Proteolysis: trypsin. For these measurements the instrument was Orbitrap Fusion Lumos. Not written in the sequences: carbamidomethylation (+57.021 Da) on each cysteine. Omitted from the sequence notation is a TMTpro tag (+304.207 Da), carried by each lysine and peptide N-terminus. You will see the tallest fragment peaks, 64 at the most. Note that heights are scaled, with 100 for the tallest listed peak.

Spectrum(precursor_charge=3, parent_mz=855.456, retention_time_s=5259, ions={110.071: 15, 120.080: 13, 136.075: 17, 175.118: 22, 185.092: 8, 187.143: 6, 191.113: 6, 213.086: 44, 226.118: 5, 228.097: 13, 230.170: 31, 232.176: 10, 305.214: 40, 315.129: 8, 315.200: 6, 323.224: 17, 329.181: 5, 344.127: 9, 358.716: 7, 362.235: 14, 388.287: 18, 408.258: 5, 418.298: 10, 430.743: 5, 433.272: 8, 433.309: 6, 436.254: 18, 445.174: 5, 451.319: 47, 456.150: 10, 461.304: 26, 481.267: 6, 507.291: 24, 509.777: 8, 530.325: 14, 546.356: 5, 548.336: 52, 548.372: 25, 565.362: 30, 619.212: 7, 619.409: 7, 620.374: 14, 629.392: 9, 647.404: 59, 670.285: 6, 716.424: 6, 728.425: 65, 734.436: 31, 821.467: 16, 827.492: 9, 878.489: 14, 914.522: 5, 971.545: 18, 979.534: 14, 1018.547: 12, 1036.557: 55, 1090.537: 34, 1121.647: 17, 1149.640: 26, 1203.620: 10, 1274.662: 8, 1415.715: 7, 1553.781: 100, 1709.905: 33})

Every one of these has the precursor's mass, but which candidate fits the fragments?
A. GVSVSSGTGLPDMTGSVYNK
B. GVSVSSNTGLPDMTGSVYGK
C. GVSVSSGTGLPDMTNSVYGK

Choice A, GVSVSSGTGLPDMTGSVYNK. How many b and y ions does each candidate match? 17 for A, 9 for B and 14 for C.

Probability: 0.99
What each peak is: y1 = 451.319, y2 = 565.362, y3 = 728.425, y4 = 827.492, y5 = 914.522, y6 = 971.545, y10 = 1415.715, b1 = 362.235, b2 = 461.304, b3 = 548.336, b4 = 647.404, b5 = 734.436, b6 = 821.467, b7 = 878.489, b8 = 979.534, b9 = 1036.557, b10 = 1149.640, b3-H2O = 530.325, b4-H2O = 629.392, b5-H2O = 716.424, b9-H2O = 1018.547, a2 = 433.309, a4 = 619.409, a10 = 1121.647, int(PD-CO) = 185.092, int(PD) = 213.086, int(GTGL) = 329.181, int(PDM) = 344.127, int(PDMT) = 445.174, imm. Y = 136.075, whole tag = 305.214